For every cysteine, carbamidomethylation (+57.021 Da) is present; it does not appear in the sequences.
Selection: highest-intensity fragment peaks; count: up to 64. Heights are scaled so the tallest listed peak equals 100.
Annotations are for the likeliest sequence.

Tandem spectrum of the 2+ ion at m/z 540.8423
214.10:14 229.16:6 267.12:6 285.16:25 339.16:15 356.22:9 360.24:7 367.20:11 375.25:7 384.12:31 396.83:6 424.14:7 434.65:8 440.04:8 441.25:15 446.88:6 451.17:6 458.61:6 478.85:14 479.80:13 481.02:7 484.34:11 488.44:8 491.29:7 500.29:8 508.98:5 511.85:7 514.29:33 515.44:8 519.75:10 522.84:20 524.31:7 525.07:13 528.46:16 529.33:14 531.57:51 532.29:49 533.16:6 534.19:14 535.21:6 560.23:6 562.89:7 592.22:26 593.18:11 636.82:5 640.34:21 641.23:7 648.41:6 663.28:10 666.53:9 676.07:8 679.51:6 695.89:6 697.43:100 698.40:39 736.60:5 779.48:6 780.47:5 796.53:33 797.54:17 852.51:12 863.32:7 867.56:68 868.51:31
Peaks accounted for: b2+ = 214.10 | b3-H2O+ = 267.12 | b3+ = 285.16 | a4+ = 356.22 | b4-NH3+ = 367.20 | b4+ = 384.12 | b5-NH3+ = 424.14 | b5+ = 441.25 | y10++ = 491.29 | precursor-H2O++ = 531.57 | y6+ = 640.34 | y6+ isotope = 641.23 | y7+ = 697.43 | y7+ isotope = 698.40 | y8-NH3+ = 779.48 | y8+ = 796.53 | y8+ isotope = 797.54 | y9+ = 867.56 | y9+ isotope = 868.51
Peptide candidates:
  VNAVGPILVAK 0.99
PTMs: none | Elemental formula: C50H89N13O13 | Theoretical neutral mass: 1079.6703 Da | Share of listed intensity explained: 51% | From protein: Uncharacterized protein (KP509_05G065800, A0A8T2UU74) | Neutral mass: 1079.670 Da

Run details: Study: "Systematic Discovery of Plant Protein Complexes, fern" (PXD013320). organism=Ceratopteris richardii. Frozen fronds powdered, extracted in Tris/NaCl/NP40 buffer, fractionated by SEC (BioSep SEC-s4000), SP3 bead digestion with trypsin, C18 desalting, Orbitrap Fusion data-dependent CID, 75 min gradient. Enzymatic digestion was performed using trypsin. Spectra were acquired on Orbitrap Fusion. Fragment m/z values are accurate only to about 0.5.